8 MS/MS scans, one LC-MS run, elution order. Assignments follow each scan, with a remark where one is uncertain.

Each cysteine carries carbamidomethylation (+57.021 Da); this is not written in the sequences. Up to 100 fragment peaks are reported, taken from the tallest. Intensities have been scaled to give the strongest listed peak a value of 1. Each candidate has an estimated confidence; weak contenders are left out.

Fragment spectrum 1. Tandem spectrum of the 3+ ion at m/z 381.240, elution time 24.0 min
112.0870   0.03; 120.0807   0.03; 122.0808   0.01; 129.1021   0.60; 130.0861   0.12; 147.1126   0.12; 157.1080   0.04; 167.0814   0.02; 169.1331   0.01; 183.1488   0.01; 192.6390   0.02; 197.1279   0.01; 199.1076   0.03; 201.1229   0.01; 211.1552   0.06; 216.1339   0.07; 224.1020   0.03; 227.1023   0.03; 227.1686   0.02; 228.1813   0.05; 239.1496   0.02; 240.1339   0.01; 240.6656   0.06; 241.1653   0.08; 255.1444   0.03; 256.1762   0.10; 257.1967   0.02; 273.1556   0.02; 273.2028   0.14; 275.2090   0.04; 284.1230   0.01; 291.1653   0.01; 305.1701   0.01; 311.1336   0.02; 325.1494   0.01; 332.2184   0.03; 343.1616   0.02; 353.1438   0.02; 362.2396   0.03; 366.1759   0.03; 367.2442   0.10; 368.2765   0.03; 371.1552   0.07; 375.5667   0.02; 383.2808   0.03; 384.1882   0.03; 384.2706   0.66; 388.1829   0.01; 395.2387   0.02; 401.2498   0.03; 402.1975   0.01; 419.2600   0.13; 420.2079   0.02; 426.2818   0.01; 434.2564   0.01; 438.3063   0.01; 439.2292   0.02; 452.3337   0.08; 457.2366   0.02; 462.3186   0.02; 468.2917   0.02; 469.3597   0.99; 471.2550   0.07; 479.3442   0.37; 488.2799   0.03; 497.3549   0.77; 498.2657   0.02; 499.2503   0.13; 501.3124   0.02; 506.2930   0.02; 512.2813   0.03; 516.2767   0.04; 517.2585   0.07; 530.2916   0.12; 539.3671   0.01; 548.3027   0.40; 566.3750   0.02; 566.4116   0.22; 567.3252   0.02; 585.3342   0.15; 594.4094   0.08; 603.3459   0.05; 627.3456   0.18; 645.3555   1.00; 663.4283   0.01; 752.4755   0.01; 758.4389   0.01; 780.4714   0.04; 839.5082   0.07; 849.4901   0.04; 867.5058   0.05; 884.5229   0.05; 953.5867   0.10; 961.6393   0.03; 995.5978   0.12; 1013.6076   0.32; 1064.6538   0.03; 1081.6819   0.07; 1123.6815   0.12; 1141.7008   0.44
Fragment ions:
mz,ion
645.3555,y6
469.3597,a4
497.3549,b4
384.2706,b3
129.1021,y1-H2O
1141.7008,parent
479.3442,b4-H2O
1013.6076,y9
627.3456,y6-H2O
147.1126,y1
995.5978,b9
130.0861,y1-NH3
256.1762,int(RV)
367.2442,b3-NH3
216.1339,int(KS)
240.6656,b4-NH3++
228.1813,int(RV-CO)
112.0870,immonium R-NH3
375.5667,parent-NH3+++
192.6390,b3++
758.4389,y7
Best hit: KRVLEKSPGK
Assignment confidence: 40%
Close rivals: KRVLKESPGK 10%; anything else 50%

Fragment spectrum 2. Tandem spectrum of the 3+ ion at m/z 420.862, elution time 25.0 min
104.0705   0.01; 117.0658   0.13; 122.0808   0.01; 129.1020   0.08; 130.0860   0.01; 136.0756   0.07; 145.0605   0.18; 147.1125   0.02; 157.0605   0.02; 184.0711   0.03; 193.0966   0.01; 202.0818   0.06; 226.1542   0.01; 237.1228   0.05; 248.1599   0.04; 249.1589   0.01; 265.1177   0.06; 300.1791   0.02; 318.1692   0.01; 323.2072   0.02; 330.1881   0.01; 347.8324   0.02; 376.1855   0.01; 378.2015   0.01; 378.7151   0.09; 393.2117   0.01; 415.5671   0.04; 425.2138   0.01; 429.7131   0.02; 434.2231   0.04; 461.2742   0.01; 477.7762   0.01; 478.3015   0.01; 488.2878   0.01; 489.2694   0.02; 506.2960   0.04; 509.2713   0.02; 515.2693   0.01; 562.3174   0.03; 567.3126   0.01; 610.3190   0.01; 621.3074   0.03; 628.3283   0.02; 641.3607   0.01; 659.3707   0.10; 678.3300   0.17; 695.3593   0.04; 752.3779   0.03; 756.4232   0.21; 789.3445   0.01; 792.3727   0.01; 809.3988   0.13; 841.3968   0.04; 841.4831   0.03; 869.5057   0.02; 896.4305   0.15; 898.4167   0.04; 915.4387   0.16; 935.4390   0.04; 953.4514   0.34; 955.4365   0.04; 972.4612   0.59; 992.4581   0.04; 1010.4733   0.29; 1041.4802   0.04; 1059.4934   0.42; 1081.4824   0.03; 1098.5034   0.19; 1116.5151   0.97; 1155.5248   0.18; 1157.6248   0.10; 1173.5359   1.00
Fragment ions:
mz,ion
1173.5359,y12
1116.5151,y11
972.4612,y9
1059.4934,y10
1098.5034,y11-H2O
1155.5248,y12-H2O
145.0605,b2
678.3300,y6-NH3
915.4387,y8
117.0658,a2
136.0756,immonium Y
202.0818,b3
898.4167,y8-NH3
1041.4802,y10-H2O
695.3593,y6
955.4365,y9-NH3
841.3968,y7-NH3
621.3074,y5-NH3
184.0711,b3-H2O
429.7131,y7++
425.2138,y3
Best hit: SGGSGGYGGRSRY
Assignment confidence: 98%
Probably co-isolated: KTYIPPKGETK (3+, m/z 421.24): y1 147.1125, y2 248.1599, b3 393.2117, y4 434.2231, b4 506.2960, y5 562.3174, y6 659.3707, y7 756.4232, y8 869.5057

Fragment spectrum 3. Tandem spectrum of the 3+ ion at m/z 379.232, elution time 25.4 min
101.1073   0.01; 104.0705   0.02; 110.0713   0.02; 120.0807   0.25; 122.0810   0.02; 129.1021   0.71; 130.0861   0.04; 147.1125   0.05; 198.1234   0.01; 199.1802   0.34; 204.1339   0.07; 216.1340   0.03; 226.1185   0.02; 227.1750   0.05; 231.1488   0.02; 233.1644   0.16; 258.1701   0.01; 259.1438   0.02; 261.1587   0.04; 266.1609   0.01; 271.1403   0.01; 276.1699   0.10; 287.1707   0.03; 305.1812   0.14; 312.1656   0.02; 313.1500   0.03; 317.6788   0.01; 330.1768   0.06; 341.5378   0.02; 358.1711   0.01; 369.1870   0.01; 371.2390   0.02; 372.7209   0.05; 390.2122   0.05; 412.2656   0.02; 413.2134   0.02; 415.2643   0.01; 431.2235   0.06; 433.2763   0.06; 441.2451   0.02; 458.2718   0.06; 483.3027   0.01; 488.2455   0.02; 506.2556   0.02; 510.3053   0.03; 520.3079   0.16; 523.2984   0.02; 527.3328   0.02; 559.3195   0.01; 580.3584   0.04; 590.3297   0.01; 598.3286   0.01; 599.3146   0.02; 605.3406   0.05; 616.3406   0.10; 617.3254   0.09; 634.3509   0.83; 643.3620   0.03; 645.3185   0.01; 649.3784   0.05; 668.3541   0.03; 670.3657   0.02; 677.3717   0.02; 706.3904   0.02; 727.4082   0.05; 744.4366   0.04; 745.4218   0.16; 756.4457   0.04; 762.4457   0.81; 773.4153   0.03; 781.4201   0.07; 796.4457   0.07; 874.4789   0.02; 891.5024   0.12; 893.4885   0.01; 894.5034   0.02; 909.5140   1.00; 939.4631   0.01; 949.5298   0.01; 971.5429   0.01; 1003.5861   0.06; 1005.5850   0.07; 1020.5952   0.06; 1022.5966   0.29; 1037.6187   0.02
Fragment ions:
mz,ion
909.5140,y8
634.3509,y6
762.4457,y7
129.1021,y1-H2O
199.1802,a2
1022.5966,y9
120.0807,immonium F
745.4218,y7-NH3
520.3079,y5
233.1644,int(IF-CO)
305.1812,y3
891.5024,y8-H2O
276.1699,int(FK)
616.3406,y6-H2O
617.3254,y6-NH3
204.1339,y2
431.2235,int(NSKT)
458.2718,b8-NH3++
330.1768,int(KNS)
433.2763,y4
390.2122,int(FKN)
227.1750,b2
147.1125,y1
372.7209,y7-H2O++
744.4366,y7-H2O
130.0861,y1-NH3
261.1587,int(IF)
216.1340,int(SK)
287.1707,y3-H2O
341.5378,y9+++
312.1656,int(KNS-H2O)
415.2643,y4-H2O
317.6788,y6++
101.1073,immonium K
198.1234,int(SK-H2O)
Best hit: IIFKNSKTGK
Assignment confidence: 99%

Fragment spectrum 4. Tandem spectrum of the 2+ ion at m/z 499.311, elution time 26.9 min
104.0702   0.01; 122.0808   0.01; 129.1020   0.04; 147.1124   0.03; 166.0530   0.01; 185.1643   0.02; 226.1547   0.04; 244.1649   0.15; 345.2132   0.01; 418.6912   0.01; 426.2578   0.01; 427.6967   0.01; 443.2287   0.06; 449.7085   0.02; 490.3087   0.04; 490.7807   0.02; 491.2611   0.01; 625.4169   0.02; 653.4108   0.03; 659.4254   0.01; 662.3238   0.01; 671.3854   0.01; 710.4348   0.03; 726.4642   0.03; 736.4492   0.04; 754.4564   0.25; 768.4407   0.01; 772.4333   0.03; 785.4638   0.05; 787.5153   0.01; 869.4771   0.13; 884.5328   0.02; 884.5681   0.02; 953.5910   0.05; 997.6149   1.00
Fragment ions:
mz,ion
997.6149,parent
754.4564,b7
244.1649,y2
785.4638,y7
736.4492,b7-H2O
226.1547,y2-H2O
490.3087,parent-H2O++
129.1020,y1-H2O
726.4642,a7
653.4108,b6
147.1124,y1
185.1643,a2
625.4169,a6
884.5328,y8
345.2132,y3
768.4407,y7-NH3
426.2578,b8++
Best hit: IVNRGITPK
Assignment confidence: 95%

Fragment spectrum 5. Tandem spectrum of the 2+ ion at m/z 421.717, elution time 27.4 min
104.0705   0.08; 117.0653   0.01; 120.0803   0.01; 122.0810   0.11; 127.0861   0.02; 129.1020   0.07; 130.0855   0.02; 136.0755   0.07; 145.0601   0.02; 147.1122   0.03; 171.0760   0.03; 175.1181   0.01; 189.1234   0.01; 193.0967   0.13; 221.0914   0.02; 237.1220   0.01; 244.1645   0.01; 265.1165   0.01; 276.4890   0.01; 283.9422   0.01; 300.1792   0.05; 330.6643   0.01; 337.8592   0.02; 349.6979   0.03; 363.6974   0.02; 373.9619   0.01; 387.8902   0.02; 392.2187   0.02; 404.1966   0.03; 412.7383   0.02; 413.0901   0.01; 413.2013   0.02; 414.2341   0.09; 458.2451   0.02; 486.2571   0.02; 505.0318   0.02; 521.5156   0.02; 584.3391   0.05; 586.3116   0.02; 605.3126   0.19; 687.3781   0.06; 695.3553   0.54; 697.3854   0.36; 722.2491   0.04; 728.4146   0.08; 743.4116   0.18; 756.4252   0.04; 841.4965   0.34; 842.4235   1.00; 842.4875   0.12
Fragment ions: none
Best hit: not identified

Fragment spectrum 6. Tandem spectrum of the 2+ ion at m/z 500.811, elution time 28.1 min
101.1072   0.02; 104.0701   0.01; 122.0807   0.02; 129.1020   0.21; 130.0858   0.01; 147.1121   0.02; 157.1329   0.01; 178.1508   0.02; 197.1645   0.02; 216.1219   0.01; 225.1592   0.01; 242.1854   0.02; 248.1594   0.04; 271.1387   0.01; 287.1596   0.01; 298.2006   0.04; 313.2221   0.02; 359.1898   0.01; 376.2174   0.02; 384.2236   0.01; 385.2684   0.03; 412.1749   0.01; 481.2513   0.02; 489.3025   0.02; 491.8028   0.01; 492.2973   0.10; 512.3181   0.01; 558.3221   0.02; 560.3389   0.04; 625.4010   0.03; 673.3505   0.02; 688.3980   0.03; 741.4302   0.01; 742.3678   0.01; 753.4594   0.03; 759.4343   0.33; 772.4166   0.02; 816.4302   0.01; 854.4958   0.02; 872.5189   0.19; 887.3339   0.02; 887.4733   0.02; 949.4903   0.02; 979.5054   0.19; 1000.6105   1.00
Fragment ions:
mz,ion
1000.6105,parent
759.4343,y7
129.1020,y1-H2O
492.2973,parent-NH3++
560.3389,y5
688.3980,y6
625.4010,b6
489.3025,y4
242.1854,b2
147.1121,y1
376.2174,y3
101.1072,immonium K
313.2221,b3
491.8028,parent-H2O++
741.4302,y7-H2O
512.3181,b5
130.0858,y1-NH3
271.1387,int(AQA)
384.2236,int(AQAL)
225.1592,b2-NH3
359.1898,y3-NH3
Best hit: LKAQALTQK
Assignment confidence: 80%
Close rivals: LKAQALQTK 15%

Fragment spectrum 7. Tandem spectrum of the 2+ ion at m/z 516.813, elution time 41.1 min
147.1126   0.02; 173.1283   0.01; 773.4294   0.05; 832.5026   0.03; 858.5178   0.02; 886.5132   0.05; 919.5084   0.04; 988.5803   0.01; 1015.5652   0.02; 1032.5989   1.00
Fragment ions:
mz,ion
886.5132,b8
773.4294,b7
832.5026,y7
858.5178,a8
147.1126,y1
173.1283,a2
Best hit: TVFRTPAIK
Assignment confidence: 90%

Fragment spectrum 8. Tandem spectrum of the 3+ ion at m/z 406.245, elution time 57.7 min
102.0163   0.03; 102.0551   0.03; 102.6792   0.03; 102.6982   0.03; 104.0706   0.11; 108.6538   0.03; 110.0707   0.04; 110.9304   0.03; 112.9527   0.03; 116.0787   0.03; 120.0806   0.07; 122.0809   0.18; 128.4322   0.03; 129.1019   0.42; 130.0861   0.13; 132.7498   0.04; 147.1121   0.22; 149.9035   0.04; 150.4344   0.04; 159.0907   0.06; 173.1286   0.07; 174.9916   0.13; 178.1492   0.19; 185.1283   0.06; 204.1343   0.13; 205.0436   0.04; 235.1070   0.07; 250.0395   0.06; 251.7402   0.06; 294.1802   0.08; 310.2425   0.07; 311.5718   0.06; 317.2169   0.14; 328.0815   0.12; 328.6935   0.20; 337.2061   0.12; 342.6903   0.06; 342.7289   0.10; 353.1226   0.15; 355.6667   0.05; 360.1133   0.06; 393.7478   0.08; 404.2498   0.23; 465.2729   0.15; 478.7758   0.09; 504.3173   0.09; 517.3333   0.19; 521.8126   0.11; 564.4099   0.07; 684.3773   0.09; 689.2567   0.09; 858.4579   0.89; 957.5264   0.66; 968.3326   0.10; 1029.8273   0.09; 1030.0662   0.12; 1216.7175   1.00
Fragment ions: none
Best hit: none found

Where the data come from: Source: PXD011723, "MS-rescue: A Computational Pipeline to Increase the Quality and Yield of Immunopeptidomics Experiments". Biological source: Homo sapiens. Detergent lysis, W6/32 anti-HLA class I immunoprecipitation, acid elution, reversed-phase prefractionation pooled into two fractions (odd/even), nano-UPLC-MS/MS on Orbitrap Fusion Lumos, unspecific cleavage, label-free. Undigested sample; no protease applied. The peptides were measured on Orbitrap Fusion Lumos.